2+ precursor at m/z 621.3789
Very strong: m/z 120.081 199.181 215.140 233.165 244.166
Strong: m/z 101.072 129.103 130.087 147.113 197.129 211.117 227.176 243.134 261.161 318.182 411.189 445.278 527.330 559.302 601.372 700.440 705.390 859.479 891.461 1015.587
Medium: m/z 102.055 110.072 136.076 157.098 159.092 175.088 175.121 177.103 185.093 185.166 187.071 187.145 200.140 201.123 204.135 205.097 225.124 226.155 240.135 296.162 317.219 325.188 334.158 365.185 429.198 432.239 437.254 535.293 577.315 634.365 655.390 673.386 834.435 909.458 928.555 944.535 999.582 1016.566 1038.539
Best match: IIAGTLLDAGIGK
Estimated probability: 99%
Modified residues: none
Elemental formula: C56H100N14O17
Explained intensity: 24%
Backbone bonds with an ion: 7 of 12
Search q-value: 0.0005
Protein: tRNA pseudouridine synthase A (truA, P70973)
Organism: Bacillus subtilis
What each peak is:
m/z 129.103: y1-H2O
m/z 130.087: y1-NH3
m/z 147.113: y1
m/z 199.181: a2
m/z 204.135: y2
m/z 227.176: b2
m/z 317.219: y3
m/z 445.278: y5
m/z 673.386: y7
m/z 944.535: y10
m/z 1015.587: y11

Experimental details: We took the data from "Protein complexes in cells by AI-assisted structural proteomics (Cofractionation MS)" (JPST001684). This one is from Bacillus subtilis subsp. subtilis str. 168. Recorded for this sample: strain: 168. The digest was prepared with trypsin. Data were collected on Q Exactive.